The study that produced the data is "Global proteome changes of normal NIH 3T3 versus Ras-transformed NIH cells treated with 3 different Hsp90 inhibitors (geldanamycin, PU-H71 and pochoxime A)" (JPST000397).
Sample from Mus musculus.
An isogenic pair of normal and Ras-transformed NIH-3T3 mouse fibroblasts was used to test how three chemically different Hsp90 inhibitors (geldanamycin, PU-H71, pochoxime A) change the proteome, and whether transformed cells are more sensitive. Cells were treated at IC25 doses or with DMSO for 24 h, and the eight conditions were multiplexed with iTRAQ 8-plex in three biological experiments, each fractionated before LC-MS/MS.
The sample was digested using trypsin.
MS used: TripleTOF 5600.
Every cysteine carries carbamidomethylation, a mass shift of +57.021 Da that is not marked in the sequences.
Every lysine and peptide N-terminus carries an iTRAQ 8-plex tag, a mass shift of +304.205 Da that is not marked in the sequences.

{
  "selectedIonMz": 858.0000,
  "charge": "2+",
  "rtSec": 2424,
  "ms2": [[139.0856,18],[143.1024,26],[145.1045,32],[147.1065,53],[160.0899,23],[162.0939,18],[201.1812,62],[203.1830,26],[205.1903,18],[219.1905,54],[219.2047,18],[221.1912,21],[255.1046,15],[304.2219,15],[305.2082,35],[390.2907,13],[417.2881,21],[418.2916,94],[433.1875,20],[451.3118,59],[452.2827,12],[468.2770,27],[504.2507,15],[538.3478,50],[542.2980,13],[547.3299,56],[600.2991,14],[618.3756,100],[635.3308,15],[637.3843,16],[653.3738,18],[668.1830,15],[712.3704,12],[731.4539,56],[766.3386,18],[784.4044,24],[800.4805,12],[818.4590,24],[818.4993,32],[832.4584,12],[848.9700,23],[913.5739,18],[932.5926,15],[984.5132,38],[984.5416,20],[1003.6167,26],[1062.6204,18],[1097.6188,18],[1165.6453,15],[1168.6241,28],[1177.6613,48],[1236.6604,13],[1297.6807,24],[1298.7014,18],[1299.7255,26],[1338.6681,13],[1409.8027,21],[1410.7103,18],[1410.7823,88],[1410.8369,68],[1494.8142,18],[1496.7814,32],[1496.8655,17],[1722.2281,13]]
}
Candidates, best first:
1. LEAISIMDSK: near certain, 99%
Modified residues: only the fixed ones; Calculated monoisotopic mass: 1713.9796 Da; Precursor mass error: +3.4 ppm; Explained intensity: 36%; Bonds covered: 9 of 9; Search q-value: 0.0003; From protein: Valine--tRNA ligase (Vars1, Q9Z1Q9); Location: 608-617; Residues whose order the peaks leave open: none
Labelled peaks:
- 618.3756: b3+
- 418.2916: b1+
- 451.3118: y1+
- 547.3299: b2+
- 731.4539: b4+
- 538.3478: y2+
- 1177.6613: b8+
- 818.4993: b5+
- 784.4044: y4+
- 1297.6807: y9+
- 984.5416: y6+
- 1062.6204: b7+
- 653.3738: y3+
- 913.5739: b6-H2O+
- 1097.6188: y7+
- 800.4805: b5-H2O+